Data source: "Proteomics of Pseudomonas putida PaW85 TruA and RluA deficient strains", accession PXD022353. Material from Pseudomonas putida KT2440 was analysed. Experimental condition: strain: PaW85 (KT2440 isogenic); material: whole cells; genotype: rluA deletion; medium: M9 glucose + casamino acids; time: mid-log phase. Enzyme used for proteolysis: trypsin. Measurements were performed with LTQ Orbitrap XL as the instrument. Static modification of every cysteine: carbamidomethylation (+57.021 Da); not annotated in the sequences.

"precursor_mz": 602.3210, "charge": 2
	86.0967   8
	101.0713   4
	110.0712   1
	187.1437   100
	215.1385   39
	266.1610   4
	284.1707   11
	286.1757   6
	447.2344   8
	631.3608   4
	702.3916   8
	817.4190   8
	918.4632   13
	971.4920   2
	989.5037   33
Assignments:
| m/z | ion |
|---|---|
| 284.1707 | y2 +HK |
| 447.2344 | y3 +Y |
| 631.3608 | y5 +AL |
| 702.3916 | y6 +A |
| 817.4190 | y7 +D |
| 918.4632 | y8 +T |
| 989.5037 | y9 +A |
| 215.1385 | b2 +TL |
| 286.1757 | b3 +A |
| 266.1610 | y2-H2O |
| 971.4920 | y9-H2O |
| 187.1437 | a2 |
| 86.0967 | immonium L/I |
| 110.0712 | immonium H |
Proposed peptide: TLATDAALYHK, near certain, 99%
Calculated mass: 1202.6295 Da
Mass error: -1.7 ppm
Explained intensity: 98%
Backbone bonds with an ion: 7 of 10
Protein match: Probable malate:quinone oxidoreductase 1 (mqo1, Q88PU7)
Protein positions: 470-480
Measured neutral mass: 1202.627 Da
Order not shown by the fragments: T1-L2, A7-L8, H10-K11